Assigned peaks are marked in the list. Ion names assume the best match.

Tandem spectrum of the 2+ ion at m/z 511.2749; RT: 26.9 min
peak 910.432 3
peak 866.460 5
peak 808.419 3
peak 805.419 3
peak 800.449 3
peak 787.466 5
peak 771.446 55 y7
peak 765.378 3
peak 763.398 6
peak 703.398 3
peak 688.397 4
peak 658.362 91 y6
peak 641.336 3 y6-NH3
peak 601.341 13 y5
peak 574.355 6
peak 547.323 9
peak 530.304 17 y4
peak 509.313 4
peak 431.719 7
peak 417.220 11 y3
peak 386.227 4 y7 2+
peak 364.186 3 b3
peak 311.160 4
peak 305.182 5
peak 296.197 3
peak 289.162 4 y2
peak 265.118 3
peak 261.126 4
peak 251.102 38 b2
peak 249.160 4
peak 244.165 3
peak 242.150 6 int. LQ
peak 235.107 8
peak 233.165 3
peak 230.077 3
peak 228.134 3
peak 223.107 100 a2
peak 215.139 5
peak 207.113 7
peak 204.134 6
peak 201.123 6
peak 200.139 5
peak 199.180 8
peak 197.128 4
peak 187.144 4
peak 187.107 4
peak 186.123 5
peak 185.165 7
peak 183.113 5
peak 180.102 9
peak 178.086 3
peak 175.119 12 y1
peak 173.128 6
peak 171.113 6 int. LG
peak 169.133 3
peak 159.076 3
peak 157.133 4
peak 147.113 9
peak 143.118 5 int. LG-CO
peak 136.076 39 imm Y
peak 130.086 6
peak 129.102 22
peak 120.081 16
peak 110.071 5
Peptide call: SYLGALQNR
Assignment confidence: 0.99
Mods: none
Elemental formula: C44H72N14O14
Calculated monoisotopic mass: 1020.5352 Da
Share of listed intensity explained: 61%
Bonds covered: 7 of 8
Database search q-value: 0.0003
Measured neutral mass: 1020.535 Da
Residues whose order the peaks leave open: S1-Y2

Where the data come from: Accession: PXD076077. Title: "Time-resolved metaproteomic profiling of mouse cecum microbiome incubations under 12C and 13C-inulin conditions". Protease for the digest: trypsin. MS instrument: Orbitrap Fusion | fragmentation: HCD.